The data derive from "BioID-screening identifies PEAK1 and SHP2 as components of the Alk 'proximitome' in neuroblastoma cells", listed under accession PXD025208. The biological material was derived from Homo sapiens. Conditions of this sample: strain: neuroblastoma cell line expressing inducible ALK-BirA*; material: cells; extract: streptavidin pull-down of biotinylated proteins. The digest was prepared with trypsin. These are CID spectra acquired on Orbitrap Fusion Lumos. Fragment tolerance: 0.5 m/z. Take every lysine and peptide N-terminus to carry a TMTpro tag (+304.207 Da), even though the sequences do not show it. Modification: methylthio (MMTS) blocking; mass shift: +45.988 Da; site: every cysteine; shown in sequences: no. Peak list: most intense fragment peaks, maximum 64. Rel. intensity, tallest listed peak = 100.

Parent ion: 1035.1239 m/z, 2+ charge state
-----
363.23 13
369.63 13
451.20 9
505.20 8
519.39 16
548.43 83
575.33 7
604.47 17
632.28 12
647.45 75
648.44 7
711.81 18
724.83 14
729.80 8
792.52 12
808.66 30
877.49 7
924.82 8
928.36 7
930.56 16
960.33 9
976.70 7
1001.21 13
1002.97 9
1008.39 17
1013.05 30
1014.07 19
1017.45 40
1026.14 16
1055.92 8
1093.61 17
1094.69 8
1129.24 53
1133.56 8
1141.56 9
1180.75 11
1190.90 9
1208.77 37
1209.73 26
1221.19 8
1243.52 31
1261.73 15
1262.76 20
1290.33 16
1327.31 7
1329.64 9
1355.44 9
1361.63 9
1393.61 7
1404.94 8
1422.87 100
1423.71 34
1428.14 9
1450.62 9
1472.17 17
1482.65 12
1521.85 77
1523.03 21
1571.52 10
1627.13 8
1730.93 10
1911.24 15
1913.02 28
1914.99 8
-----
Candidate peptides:
1. AKGEVDVDVPK (0.98)
Modified residues: only the fixed ones | Molecular formula: C74[13C]21H160N16[15N]6O27 | Monoisotopic mass: 2068.2350 Da | Intensity explained: 46% | From protein: Neuroblast differentiation-associated protein AHNAK (AHNAK, Q09666) | Organism: Homo sapiens | Neutral mass: 2068.233 Da | Order taken from the database: A1-K2, G3-V5, V7-D8, P10-K11
What each peak is: 548.43 (y2) | 647.45 (y3) | 648.44 (y3 iso1) | 808.66 (b2) | 1026.14 (precursor-H2O^2+) | 1093.61 (b5) | 1094.69 (b5 iso1) | 1180.75 (a6) | 1208.77 (b6) | 1209.73 (b6 iso1) | 1261.73 (y9) | 1404.94 (b8-H2O) | 1422.87 (b8) | 1423.71 (b8 iso1) | 1521.85 (b9) | 1523.03 (b9 iso1)